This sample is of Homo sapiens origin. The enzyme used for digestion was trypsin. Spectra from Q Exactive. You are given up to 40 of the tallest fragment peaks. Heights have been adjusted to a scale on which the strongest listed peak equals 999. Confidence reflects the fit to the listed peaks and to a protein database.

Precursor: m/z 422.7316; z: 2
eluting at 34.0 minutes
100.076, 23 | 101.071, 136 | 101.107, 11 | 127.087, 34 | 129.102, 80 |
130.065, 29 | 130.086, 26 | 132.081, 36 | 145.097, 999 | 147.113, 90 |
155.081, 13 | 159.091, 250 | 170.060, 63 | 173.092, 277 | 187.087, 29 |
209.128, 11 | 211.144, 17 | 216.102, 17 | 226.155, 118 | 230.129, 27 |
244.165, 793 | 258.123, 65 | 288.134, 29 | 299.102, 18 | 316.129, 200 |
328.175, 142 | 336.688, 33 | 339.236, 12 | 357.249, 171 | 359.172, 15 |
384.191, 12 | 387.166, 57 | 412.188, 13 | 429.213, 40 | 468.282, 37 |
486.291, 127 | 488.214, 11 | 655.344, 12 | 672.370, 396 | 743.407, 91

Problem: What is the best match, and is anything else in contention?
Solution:
* TAWELPK 99%

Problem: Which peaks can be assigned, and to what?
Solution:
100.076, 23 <?> | 101.071, 136 <?> | 101.107, 11 <immonium K> | 127.087, 34 <?> | 129.102, 80 <y1-H2O> |
130.065, 29 <?> | 130.086, 26 <y1-NH3> | 132.081, 36 <?> | 145.097, 999 <a2> | 147.113, 90 <y1> |
155.081, 13 <b2-H2O> | 159.091, 250 <immonium W> | 170.060, 63 <?> | 173.092, 277 <b2> | 187.087, 29 <?> |
209.128, 11 <?> | 211.144, 17 <int(LP)> | 216.102, 17 <?> | 226.155, 118 <y2-H2O> | 230.129, 27 <int(AW-CO)> |
244.165, 793 <y2> | 258.123, 65 <int(AW)> | 288.134, 29 <int(WE-CO)> | 299.102, 18 <?> | 316.129, 200 <int(WE)> |
328.175, 142 <y5-NH3^2> | 336.688, 33 <y5^2> | 339.236, 12 <y3-H2O> | 357.249, 171 <y3> | 359.172, 15 <b3> |
384.191, 12 <?> | 387.166, 57 <int(AWE)> | 412.188, 13 <?> | 429.213, 40 <int(WEL)> | 468.282, 37 <y4-H2O> |
486.291, 127 <y4> | 488.214, 11 <b4> | 655.344, 12 <y5-NH3> | 672.370, 396 <y5> | 743.407, 91 <y6>